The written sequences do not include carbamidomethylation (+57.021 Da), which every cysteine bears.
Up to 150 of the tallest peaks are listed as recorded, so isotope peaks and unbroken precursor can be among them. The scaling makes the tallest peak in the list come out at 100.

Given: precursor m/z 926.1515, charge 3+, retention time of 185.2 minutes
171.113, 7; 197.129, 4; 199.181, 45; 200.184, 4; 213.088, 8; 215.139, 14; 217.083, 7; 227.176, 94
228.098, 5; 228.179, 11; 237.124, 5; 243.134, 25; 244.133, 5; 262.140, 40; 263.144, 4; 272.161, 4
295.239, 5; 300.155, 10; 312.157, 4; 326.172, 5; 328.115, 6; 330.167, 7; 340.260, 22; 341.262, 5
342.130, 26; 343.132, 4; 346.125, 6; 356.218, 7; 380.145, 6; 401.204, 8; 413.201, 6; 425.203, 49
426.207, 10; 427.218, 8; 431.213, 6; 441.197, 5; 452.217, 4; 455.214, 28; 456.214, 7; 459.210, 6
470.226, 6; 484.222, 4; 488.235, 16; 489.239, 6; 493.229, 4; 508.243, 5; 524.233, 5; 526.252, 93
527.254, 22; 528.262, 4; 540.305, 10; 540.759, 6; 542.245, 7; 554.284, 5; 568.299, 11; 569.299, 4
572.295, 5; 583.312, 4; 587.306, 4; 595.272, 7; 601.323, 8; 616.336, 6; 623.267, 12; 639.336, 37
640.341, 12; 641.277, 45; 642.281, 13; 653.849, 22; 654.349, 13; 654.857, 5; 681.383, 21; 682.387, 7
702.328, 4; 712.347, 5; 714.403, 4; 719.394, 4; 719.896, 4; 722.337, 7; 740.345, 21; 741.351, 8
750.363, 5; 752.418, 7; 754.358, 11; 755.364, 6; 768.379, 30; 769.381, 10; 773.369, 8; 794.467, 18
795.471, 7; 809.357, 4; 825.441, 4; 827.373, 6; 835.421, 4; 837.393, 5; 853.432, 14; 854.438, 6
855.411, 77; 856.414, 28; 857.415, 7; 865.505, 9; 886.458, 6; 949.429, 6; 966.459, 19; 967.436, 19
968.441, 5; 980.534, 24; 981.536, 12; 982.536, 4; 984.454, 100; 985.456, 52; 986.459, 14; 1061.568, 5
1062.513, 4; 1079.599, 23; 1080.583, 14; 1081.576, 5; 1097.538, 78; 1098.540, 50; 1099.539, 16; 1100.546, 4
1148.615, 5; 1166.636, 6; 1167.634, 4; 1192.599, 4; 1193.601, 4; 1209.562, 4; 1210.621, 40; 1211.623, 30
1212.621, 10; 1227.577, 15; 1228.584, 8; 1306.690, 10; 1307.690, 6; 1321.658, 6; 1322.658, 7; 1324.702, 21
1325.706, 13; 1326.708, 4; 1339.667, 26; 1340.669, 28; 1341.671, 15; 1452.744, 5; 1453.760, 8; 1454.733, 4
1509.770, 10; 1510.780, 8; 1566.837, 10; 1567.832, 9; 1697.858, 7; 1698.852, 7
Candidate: LLLPDEIADVSTGLELLESEITYDK
Posterior probability: 99%
Modified residues: none | Chemical formula: C124H202N26O45 | Theoretical neutral mass: 2775.4317 Da | Precursor mass error: +0.3 ppm | Intensity explained: 80% | Residues whose order the peaks leave open: P4-E6, D24-K25
Assigned peaks: 171.113 = int(GL) | 197.129 = int(IT-H2O) | 199.181 = a2+ | 200.184 = a2+ iso1 | 213.088 = int(PD) | 215.139 = int(IT) | 217.083 = int(ES) | 227.176 = b2+ | 228.179 = b2+ iso1 | 243.134 = int(EI) | 244.133 = y2-H2O+ | 262.140 = y2+ | 263.144 = y2+ iso1 | 272.161 = int(TGL) | 300.155 = int(IAD) | 312.157 = int(LES-H2O) | 326.172 = int(LPD) | 328.115 = int(ESE-H2O) | 330.167 = int(LES) | 340.260 = b3+ | 341.262 = b3+ iso1 | 342.130 = int(PDE) | 343.132 = int(PDE) iso1 | 346.125 = int(ESE) | 356.218 = int(LEL) | 380.145 = int(TYD) | 401.204 = int(TGLE) | 425.203 = y3+ | 426.207 = y3+ iso1 | 431.213 = int(SEIT) | 455.214 = int(LPDE) | 456.214 = int(LPDE) iso1 | 459.210 = int(LESE) | 484.222 = y8-NH3++ | 493.229 = int(ITYD) | 508.243 = y4-H2O+ | 526.252 = y4+ | 527.254 = y4+ iso1 | 528.262 = y4+ iso2 | 540.759 = y9-NH3++ | 639.336 = y5+ | 640.341 = y5+ iso1 | 641.277 = int(PDEIAD) | 642.281 = int(PDEIAD) iso1 | 681.383 = b6+ | 682.387 = b6+ iso1 | 750.363 = y6-H2O+ | 768.379 = y6+ | 769.381 = y6+ iso1 | 794.467 = b7+ | 795.471 = b7+ iso1 | 837.393 = y7-H2O+ | 855.411 = y7+ | 856.414 = y7+ iso1 | 857.415 = y7+ iso2 | 865.505 = b8+ | 967.436 = y8-NH3+ | 968.441 = y8-NH3+ iso1 | 980.534 = b9+ | 981.536 = b9+ iso1 | 982.536 = b9+ iso2 | 984.454 = y8+ | 985.456 = y8+ iso1 | 986.459 = y8+ iso2 | 1079.599 = b10+ | 1097.538 = y9+ | 1098.540 = y9+ iso1 | 1099.539 = y9+ iso2 | 1100.546 = y9+ iso3 | 1148.615 = b11-H2O+ | 1166.636 = b11+ | 1167.634 = b11+ iso1 | 1193.601 = y10-NH3+ | 1210.621 = y10+ | 1211.623 = y10+ iso1 | 1212.621 = y10+ iso2 | 1306.690 = b13-H2O+ | 1307.690 = b13-H2O+ iso1 | 1321.658 = y11-H2O+ | 1322.658 = y11-H2O+ iso1 | 1324.702 = b13+ | 1325.706 = b13+ iso1 | 1326.708 = b13+ iso2 | 1339.667 = y11+ | 1340.669 = y11+ iso1 | 1341.671 = y11+ iso2 | 1452.744 = y12+ | 1509.770 = y13+ | 1510.780 = y13+ iso1 | 1566.837 = b15+ | 1567.832 = b15+ iso1 | 1697.858 = y15+ | 1698.852 = y15+ iso1

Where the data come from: The biological material was derived from Homo sapiens. The sample: material: monocyte culture supernatant (secretome); method: SDS-PAGE in-gel digest, nanoLC-MS/MS Q Exactive HCD, label-free. Dissociation method: HCD.